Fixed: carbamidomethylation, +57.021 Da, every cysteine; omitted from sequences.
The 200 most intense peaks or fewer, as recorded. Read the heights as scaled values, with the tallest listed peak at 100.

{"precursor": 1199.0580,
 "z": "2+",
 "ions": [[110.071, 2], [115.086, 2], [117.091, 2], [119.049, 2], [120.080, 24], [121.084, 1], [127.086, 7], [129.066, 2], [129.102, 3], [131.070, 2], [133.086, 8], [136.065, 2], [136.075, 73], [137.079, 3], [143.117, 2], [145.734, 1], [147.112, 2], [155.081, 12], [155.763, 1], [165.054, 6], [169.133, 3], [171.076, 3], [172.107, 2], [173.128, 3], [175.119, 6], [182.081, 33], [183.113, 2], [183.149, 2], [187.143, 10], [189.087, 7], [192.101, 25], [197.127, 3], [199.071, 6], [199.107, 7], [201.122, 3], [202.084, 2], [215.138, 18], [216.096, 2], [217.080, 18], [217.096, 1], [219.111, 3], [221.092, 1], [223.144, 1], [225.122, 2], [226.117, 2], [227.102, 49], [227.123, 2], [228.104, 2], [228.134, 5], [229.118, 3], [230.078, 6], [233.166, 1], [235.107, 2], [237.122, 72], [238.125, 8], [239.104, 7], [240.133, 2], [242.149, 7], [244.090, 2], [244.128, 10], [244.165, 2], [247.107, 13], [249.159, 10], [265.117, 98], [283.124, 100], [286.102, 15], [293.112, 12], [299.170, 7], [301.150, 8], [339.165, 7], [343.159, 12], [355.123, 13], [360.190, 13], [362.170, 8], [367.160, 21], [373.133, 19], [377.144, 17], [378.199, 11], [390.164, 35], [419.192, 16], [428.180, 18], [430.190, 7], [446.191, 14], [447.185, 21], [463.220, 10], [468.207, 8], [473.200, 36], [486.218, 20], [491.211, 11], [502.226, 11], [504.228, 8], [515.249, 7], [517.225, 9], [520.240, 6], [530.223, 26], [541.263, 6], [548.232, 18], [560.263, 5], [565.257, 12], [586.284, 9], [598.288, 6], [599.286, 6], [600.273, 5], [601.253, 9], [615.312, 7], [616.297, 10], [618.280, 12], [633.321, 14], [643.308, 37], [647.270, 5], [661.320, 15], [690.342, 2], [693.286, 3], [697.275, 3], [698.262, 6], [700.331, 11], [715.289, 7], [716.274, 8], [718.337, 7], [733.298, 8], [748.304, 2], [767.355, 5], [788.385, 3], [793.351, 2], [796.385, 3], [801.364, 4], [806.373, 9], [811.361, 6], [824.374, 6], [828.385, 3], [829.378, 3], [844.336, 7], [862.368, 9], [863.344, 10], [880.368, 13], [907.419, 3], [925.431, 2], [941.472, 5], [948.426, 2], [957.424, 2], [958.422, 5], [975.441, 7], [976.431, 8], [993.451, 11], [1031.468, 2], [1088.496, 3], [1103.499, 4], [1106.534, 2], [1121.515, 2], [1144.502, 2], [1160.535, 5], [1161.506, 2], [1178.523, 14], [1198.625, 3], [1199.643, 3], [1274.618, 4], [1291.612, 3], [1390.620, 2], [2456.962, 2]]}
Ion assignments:
182.081,y1
283.124,y2
446.191,y3
217.080,b2
504.228,b5
618.280,b6
733.298,b7
880.368,b8
993.451,b9
1121.515,b10
1178.523,b11
1291.612,b12
265.117,y2-H2O
428.180,y3-H2O
541.263,y4-H2O
1031.468,y8-H2O
1088.496,y9-H2O
199.071,b2-H2O
286.102,b3-H2O
373.133,b4-H2O
486.218,b5-H2O
601.253,b6-NH3
715.289,b7-H2O
716.274,b7-NH3
862.368,b8-H2O
863.344,b8-NH3
975.441,b9-H2O
976.431,b9-NH3
1103.499,b10-H2O
1160.535,b11-H2O
1161.506,b11-NH3
189.087,a2
127.086,int GP-CO
155.081,int GP
173.128,int SL-CO
183.113,int SL-H2O
187.143,int TI-CO
197.127,int TI-H2O
199.107,int PE-CO
201.122,int SL
215.138,int TI
227.102,int PE
228.134,int LN
230.078,int ND
242.149,int LQ
293.112,int EY
299.170,int LQG
343.159,int LND
360.190,int YTI-H2O
377.144,int NDF
378.199,int YTI
390.164,int PEY
430.190,int SLND
447.185,int GPEY
491.211,int PEYT
767.355,int PEYTIY
120.080,immonium F
136.075,immonium Y
121.084,immonium F iso1
137.079,immonium Y iso1
228.104,int PE iso1
Leading candidate: DTSSLNDFLQGIGPEYTIYTY (99%)
Formula: C109H157N23O38; Precursor mass error: -1.9 ppm; Measured neutral mass: 2396.101 Da; Termini: one end was not made by the enzyme; Residues the ladder does not order: D1-T2, S3-L5, G13-I18

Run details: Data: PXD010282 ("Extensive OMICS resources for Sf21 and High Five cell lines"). Species listed for the study: Spodoptera frugiperda and Trichoplusia ni. Sample details: strain: Sf21; material: cells; extract: tryptic peptides, high pH reversed-phase prefractionated; method: MaxQuant Andromeda peak list, HCD FTMS. Protease for the digest: trypsin. Peaks come from MaxQuant's processed lists, in which most multiply charged fragments are given as 1+.